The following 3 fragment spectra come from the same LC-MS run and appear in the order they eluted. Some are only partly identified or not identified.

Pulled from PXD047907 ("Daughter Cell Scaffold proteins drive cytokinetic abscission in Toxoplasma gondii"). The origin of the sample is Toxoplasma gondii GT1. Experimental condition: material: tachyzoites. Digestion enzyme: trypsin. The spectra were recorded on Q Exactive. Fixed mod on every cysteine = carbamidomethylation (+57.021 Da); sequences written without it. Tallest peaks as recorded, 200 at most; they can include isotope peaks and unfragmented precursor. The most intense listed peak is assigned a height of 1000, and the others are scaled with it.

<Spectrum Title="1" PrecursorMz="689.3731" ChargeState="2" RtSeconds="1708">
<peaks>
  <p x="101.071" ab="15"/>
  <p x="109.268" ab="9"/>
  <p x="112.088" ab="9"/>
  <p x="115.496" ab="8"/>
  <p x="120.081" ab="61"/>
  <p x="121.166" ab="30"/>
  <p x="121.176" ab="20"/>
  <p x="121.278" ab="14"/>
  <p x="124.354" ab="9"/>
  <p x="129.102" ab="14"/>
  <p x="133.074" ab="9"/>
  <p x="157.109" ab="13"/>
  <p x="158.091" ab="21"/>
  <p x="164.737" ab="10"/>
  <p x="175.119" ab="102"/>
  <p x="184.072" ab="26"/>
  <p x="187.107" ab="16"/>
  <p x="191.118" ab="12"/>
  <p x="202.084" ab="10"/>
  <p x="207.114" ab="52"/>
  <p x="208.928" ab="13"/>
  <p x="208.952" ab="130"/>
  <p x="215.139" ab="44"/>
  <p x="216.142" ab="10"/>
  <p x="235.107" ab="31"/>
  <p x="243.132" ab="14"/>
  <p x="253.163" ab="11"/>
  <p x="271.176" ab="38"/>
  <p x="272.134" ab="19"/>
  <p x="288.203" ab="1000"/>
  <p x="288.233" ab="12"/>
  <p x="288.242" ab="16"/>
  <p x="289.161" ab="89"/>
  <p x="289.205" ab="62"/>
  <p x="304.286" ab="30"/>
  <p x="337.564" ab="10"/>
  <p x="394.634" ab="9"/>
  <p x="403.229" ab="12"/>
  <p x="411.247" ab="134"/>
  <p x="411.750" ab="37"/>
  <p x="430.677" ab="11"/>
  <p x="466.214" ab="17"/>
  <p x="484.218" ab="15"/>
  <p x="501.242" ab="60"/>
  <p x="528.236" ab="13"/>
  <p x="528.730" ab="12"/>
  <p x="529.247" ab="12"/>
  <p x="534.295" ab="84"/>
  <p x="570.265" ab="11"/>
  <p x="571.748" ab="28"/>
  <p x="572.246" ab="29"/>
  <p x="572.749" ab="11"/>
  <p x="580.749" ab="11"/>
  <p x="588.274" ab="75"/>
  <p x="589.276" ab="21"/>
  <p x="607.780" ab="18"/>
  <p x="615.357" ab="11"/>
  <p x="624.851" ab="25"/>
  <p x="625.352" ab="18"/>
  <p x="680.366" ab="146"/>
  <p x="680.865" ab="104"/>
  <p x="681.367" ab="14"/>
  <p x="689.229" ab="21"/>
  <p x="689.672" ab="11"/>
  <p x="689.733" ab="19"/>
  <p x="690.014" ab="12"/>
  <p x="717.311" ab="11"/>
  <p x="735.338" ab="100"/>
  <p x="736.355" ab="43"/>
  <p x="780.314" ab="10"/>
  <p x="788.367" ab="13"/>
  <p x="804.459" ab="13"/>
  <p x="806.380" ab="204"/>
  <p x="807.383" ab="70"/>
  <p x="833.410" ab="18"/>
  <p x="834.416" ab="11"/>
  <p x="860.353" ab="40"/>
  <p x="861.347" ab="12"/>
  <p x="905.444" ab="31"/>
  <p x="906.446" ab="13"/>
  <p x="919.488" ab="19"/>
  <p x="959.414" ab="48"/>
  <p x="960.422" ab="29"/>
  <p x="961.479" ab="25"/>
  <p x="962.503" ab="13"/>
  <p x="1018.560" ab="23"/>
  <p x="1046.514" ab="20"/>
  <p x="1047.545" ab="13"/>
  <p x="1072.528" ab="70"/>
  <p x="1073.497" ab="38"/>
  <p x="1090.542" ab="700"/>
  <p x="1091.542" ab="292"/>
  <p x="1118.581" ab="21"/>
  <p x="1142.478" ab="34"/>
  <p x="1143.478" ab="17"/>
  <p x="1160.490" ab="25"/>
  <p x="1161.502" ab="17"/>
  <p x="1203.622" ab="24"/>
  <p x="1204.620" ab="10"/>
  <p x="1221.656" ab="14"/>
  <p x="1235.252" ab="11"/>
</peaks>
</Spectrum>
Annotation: none made
Leading candidate: no reliable match
Seems to contain ions of: SFQGHTSDVNSVAFSPDNR (3+), giving 175.119 is y1; 235.107 is b2; 289.161 is y2; 501.242 is y4; 588.274 is y5; 735.338 is y6; 806.380 is y7; 860.353 is b8; 905.444 is y8; 1160.490 is b11

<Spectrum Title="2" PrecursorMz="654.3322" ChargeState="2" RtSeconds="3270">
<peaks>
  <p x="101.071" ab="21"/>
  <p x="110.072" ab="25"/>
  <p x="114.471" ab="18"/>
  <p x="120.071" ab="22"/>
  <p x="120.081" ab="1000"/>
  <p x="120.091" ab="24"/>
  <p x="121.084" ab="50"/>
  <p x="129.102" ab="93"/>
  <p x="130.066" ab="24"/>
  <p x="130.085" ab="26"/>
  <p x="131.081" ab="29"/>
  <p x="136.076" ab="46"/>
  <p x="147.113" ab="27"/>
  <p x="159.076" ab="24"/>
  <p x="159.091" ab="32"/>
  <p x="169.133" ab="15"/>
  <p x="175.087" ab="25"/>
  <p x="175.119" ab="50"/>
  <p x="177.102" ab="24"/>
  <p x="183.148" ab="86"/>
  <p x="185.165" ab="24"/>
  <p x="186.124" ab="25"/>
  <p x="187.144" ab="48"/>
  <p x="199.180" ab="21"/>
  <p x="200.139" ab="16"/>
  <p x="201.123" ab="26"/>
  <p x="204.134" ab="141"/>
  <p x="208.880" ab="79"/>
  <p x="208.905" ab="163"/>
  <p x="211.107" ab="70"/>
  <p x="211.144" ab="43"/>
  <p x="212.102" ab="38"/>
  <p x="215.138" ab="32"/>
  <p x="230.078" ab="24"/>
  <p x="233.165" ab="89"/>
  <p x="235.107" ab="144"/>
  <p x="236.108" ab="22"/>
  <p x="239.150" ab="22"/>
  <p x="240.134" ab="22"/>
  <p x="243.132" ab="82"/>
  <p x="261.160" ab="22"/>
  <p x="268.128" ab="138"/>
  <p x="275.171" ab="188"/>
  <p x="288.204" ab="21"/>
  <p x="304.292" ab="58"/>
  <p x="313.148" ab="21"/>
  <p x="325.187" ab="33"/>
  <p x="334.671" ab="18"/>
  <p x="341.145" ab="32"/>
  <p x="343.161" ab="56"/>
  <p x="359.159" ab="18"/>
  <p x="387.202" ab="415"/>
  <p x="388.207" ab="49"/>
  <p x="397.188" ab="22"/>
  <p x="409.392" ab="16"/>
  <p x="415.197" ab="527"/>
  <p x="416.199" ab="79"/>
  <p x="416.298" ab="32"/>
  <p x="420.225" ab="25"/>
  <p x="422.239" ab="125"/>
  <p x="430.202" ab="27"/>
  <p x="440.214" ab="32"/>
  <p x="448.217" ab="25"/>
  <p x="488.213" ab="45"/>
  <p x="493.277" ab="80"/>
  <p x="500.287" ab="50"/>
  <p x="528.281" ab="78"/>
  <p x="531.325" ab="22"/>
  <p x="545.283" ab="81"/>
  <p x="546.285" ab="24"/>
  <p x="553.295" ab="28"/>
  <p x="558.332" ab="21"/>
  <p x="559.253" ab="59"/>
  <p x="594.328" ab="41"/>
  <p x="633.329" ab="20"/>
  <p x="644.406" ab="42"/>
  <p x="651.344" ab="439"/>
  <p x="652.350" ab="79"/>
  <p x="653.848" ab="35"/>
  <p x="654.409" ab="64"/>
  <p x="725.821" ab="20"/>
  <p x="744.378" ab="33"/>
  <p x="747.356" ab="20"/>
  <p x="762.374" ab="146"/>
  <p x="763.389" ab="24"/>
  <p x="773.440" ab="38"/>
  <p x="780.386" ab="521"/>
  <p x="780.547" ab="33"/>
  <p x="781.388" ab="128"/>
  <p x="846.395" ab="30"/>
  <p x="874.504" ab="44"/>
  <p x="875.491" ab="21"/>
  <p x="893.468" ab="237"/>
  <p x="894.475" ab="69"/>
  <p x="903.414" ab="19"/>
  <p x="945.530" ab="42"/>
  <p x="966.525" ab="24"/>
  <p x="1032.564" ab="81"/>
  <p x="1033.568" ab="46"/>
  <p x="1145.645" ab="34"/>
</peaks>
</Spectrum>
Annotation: none made
Leading candidate: unidentified

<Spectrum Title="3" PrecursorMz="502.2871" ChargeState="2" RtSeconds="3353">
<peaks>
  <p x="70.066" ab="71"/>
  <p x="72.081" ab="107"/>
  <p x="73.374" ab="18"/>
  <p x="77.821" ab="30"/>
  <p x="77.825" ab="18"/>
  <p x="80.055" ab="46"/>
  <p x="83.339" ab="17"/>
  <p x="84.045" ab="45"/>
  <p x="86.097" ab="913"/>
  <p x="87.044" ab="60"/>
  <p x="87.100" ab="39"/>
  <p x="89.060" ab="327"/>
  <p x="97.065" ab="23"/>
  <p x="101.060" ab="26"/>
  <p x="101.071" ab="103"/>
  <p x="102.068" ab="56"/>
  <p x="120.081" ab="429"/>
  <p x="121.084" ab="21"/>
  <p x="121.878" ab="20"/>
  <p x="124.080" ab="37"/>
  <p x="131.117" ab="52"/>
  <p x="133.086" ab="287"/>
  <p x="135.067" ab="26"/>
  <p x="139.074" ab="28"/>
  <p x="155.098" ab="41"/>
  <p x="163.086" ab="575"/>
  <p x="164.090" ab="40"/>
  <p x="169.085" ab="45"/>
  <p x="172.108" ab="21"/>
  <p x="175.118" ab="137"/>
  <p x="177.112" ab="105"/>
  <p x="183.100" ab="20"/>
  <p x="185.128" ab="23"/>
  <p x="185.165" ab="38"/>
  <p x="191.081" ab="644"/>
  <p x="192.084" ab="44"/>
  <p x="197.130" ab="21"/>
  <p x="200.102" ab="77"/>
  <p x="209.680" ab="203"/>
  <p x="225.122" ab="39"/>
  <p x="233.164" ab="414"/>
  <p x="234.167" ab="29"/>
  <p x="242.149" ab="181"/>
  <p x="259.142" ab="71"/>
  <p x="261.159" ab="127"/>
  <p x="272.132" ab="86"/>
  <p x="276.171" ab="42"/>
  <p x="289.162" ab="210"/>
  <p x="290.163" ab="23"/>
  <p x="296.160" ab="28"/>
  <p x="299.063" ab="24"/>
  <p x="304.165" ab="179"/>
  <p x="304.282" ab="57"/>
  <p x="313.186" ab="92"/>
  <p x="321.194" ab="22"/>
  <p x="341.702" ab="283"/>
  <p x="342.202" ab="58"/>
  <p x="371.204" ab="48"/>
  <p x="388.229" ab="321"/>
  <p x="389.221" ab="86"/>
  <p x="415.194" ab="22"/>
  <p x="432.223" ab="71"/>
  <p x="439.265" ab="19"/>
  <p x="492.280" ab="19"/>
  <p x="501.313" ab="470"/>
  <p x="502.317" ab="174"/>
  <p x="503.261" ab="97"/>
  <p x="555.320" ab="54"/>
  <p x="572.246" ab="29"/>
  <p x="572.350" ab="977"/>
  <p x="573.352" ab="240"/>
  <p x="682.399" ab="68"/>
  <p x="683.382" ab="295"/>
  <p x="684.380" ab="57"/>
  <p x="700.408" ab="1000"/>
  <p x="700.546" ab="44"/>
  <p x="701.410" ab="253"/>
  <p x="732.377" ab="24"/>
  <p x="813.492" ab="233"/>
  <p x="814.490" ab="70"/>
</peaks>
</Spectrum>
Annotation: none made
Leading candidate: unidentified